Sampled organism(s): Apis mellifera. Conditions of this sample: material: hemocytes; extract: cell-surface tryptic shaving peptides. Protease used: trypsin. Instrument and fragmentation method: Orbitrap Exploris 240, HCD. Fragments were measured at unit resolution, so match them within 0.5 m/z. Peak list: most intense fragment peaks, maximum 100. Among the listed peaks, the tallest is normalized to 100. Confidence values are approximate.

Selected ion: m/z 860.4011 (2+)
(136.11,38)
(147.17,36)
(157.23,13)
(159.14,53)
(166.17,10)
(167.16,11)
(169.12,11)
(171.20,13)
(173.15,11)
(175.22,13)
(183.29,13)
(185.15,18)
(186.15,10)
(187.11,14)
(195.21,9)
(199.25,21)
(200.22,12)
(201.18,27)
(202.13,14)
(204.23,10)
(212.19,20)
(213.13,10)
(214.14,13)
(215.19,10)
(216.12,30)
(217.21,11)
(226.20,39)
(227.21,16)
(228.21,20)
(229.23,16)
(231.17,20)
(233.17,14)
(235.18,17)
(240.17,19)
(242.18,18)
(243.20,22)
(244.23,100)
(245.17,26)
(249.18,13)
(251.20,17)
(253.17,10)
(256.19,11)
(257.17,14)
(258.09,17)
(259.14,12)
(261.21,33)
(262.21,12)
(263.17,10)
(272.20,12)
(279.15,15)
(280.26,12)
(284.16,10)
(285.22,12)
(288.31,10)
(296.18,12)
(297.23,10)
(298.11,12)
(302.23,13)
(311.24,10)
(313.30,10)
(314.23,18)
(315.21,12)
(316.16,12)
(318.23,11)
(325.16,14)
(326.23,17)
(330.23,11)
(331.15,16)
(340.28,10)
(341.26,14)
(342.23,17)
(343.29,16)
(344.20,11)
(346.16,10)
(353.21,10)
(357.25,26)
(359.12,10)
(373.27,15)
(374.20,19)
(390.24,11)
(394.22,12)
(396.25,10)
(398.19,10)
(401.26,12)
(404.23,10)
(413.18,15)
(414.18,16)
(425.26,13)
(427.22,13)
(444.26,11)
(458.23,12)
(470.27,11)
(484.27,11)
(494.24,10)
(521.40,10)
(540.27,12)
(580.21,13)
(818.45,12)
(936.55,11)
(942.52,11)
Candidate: GTSNPNNVDYDWLPK - tentative, 45%; none of these - tentative, 55%
Measured neutral mass: 1718.788 Da
What each peak is:
* 244.23 = y2
* 226.20 = y2-H2O
* 136.11 = Imm-Y
* 147.17 = y1
* 357.25 = y3
* 228.21 = b3-H2O
* 342.23 = b4-H2O
* 936.55 = y7